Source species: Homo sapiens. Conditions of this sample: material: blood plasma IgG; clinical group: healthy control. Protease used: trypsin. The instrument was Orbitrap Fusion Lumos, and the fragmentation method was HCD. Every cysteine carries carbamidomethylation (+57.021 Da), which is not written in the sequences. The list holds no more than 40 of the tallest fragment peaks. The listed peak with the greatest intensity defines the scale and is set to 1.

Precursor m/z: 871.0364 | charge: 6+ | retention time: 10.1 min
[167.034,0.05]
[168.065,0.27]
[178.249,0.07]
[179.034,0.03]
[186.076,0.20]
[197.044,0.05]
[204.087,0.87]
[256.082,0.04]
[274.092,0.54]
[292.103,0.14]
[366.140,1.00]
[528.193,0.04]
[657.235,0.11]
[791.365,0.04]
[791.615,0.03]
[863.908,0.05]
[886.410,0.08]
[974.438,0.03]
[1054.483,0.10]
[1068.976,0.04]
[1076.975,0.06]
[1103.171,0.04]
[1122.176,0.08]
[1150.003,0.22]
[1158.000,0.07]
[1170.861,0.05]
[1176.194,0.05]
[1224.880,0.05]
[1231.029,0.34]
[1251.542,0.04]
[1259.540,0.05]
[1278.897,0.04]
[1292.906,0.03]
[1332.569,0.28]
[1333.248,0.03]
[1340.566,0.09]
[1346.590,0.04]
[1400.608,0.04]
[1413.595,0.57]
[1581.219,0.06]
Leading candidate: no confident match
Neutral mass: 5220.175 Da